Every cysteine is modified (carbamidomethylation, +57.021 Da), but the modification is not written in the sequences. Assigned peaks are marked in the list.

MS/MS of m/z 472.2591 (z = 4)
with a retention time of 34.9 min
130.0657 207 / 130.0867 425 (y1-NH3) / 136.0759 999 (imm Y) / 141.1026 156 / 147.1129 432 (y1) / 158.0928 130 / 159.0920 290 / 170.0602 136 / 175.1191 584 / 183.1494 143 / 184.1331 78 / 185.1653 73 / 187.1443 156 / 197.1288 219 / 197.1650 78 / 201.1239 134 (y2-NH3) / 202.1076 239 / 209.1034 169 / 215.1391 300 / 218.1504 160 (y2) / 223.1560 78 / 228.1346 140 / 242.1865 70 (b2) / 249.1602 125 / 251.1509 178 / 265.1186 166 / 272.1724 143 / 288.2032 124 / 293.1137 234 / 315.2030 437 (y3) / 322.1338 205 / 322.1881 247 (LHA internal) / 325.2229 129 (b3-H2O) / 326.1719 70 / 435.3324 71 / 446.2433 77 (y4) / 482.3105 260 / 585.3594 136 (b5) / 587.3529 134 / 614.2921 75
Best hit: KLTLEEIYELHAMPAK
Reliability: 0.90
Lower-ranked matches: none found
Elemental formula: C86H140N20O25S
Precursor mass error: +2.8 ppm
Share of listed intensity explained: 40%
Bond coverage: 6 of 15
From protein: Adhesion G-protein coupled receptor V1 (ADGRV1, Q8WXG9)
Measured neutral mass: 1885.007 Da

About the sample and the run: Source organism: Homo sapiens. Experimental condition: material: urinary exosomes. Digested with trypsin. The fragments were produced by HCD.